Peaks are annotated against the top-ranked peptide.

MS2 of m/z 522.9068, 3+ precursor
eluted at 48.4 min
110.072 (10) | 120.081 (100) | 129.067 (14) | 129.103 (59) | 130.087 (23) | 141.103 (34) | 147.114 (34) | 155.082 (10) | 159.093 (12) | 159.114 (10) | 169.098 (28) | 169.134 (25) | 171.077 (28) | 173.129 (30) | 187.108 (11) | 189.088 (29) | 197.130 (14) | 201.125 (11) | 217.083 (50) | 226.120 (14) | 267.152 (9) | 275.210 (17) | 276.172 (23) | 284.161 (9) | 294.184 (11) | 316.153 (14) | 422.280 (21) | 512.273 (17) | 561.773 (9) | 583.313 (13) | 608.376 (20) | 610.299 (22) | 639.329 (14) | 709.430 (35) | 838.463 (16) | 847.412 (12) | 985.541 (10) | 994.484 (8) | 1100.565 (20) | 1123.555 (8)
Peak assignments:
147.114	y1 +K
294.184	y2 +F
847.412	y6
994.484	y7 +F
561.773	y9^2 +GA
610.299	y10^2 +P
217.083	b2 +TD
129.103	y1-H2O
130.087	y1-NH3
276.172	y2-H2O
189.088	a2
226.120	int(PGA)
110.072	imm(H)
120.081	imm(F)
159.093	imm(W)
Match: TDMPGAFHTEWFK - firm, 99%
Mods: none | Calculated monoisotopic mass: 1565.6973 Da | Precursor error: +0.8 ppm | Matched intensity: 49% | Backbone bonds with an ion: 7 of 12 | Residues whose order the peaks leave open: T1-D2, G5-A6, H8-W11
Further peaks fit a co-eluting peptide: APVSLDFETSVFKK [z=3] - b2 169.098, y2 275.210, y3 422.280, b6 583.313, y5 608.376, y6 709.430, y8 985.541, y9 1100.565

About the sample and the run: Protein digestion was performed with trypsin. Fragmented by HCD.